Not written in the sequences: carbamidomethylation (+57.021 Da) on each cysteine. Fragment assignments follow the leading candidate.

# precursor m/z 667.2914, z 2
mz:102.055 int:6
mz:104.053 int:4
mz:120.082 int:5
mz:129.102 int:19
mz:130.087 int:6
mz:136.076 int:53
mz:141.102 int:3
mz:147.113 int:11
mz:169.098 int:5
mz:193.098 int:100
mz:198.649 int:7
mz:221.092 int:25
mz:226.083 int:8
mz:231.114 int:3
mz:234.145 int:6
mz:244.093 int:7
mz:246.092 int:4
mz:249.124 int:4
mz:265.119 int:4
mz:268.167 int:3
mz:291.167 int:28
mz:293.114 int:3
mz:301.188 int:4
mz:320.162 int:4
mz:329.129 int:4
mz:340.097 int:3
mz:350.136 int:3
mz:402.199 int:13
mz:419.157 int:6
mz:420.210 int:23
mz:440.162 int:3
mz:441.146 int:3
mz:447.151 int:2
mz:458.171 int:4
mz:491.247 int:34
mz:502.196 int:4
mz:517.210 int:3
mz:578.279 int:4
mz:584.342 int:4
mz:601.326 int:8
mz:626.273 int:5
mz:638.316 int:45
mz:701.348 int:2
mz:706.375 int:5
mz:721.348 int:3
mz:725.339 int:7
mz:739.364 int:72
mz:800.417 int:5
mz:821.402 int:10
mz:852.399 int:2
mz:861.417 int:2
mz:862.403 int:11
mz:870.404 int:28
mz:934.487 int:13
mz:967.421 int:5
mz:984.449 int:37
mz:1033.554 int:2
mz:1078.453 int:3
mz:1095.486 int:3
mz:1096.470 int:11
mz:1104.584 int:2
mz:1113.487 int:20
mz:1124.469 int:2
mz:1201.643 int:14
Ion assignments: y1 +K = 147.113, y2 +S = 234.145, y3 +G = 291.167, y4 +E = 420.210, y5 +A = 491.247, y6 +F = 638.316, y7 +T = 739.364, y8 +M = 870.404, y9 +N = 984.449, y10 +E = 1113.487, b2 +GY = 221.092, b3 +E = 350.136, y1-H2O = 129.102, y1-NH3 = 130.087, y4-H2O = 402.199, y7-H2O = 721.348, y8-H2O = 852.399, y9-NH3 = 967.421, y10-H2O = 1095.486, y10-NH3 = 1096.470, b4-NH3 = 447.151, a2 = 193.098, int EN-H2O = 226.083, int TF-H2O = 231.114, int EN = 244.093, int NM = 246.092, int TF = 249.124, int YE-CO = 265.119, int YE = 293.114, int TFA = 320.162, imm. E = 102.055, imm. M = 104.053, imm. F = 120.082, imm. Y = 136.076
Likeliest peptide: GYENMTFAEGSK
Match probability: 99%
Mods: none
Precursor mass error: +2.0 ppm
Measured neutral mass: 1332.568 Da

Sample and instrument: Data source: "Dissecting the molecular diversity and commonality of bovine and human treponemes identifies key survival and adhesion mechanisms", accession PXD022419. Sample details: organism: Treponema phagedenis; material: cell pellet. Proteins were digested with trypsin. Measurements were performed with Q Exactive as the instrument.